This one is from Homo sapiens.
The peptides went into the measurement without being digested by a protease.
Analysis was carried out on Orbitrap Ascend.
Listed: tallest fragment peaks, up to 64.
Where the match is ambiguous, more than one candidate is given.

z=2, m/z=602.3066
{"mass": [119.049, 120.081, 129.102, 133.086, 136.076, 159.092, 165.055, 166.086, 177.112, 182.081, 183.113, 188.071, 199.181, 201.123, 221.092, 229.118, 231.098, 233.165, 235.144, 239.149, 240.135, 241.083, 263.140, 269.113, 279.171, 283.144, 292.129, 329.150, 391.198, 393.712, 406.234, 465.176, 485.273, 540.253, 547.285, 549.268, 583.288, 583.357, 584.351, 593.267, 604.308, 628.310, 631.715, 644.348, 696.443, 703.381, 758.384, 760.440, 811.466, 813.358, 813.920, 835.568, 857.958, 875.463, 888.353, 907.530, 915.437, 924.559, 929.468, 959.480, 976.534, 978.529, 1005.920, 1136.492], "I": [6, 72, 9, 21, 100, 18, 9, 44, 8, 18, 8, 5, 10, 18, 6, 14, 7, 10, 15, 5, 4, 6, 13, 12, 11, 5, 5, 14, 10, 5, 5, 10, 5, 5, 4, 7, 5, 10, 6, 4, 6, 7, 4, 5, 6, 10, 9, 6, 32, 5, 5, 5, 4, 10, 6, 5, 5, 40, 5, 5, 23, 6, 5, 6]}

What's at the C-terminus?
Phenylalanine, F.

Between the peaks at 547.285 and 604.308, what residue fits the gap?
For a gap of 57.023, the match is glycine (G), with residue mass 57.021.

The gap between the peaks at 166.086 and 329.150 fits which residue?
A gap of 163.064 fits tyrosine (Y), residue mass 163.063.

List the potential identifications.
VYQVGGVTAYF - 0.99

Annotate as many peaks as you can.
136.08 is immonium Y, 120.08 is immonium F, 166.09 is y1, 235.14 is a2, 329.15 is y2, 263.14 is b2, 875.46 is b9, 391.20 is b3, 703.38 is b7, 604.31 is b6, 547.29 is b5

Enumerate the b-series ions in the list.
b2, b3, b5, b6, b7 and b9.

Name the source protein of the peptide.
Mitoferrin-2 (SLC25A28, Q96A46), residues 315 to 325.